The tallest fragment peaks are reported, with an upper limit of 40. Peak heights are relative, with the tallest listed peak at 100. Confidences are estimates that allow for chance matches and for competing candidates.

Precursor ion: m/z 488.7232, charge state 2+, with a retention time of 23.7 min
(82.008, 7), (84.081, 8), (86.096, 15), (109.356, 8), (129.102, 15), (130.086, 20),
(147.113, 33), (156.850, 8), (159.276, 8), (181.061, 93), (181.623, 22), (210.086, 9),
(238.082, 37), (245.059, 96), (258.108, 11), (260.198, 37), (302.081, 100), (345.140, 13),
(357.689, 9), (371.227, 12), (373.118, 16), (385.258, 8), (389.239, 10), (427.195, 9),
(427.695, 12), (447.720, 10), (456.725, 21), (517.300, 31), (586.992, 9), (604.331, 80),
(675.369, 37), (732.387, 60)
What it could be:
#1 M[+15.9949]N[-17.0265]GASGAELK [90%]
Modifications: oxidation on M1 and ammonia loss on N2; Molecular formula: C39H65N11O16S; Calculated monoisotopic mass: 975.4331 Da; Mass error: -1.3 ppm; Share of listed intensity explained: 87%; Cleavages seen: 7 of 9; Precursor neutral mass: 975.432 Da
Peaks accounted for: 147.113: y1, 260.198: y2, 389.239: y3, 517.300: y5, 604.331: y6, 675.369: y7, 732.387: y8, 245.059: b2, 302.081: b3, 373.118: b4, 129.102: y1-H2O, 130.086: y1-NH3, 371.227: y3-H2O, 357.689: y8-H2O++, 181.061: b2-CH4SO, 238.082: b3-CH4SO, 456.725: precursor-CH4SO++, 258.108: int. GAE, 345.140: int. SGAE, 84.081: immonium K-NH3, 86.096: immonium L/I

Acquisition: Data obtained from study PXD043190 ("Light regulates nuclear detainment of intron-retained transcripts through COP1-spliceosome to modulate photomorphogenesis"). Taxon: Arabidopsis thaliana. The digestion used trypsin. These are HCD spectra acquired on Orbitrap Fusion.